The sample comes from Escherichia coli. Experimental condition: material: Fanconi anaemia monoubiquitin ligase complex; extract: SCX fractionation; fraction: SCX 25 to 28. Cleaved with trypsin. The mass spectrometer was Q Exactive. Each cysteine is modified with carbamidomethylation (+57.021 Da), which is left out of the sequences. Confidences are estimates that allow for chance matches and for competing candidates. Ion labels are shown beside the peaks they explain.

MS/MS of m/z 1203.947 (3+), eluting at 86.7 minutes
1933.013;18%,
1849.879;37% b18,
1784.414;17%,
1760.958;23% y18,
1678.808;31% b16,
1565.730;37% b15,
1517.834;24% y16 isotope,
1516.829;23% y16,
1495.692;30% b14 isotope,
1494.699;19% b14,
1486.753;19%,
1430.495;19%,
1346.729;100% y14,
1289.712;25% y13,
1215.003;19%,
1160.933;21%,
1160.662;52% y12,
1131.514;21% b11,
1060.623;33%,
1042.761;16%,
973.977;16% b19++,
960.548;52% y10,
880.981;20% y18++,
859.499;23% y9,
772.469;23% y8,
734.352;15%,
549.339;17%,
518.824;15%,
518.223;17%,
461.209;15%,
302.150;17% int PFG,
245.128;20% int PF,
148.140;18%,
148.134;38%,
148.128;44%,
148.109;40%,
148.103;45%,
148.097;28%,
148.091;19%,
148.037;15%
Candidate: MADSDALRVGDYTVAIGNPFGLGETVTSGIVSALGR
Match probability: 90%
Other possibilities: none found
PTMs: none; Molecular formula: C156H253N43O53S; Monoisotopic mass: 3608.8145 Da; Intensity explained: 55%; Bonds covered: 13 of 35; Source protein: Periplasmic serine endoprotease DegP (degP, P0C0V1); Protein's organism: Escherichia coli; Precursor neutral mass: 3608.819 Da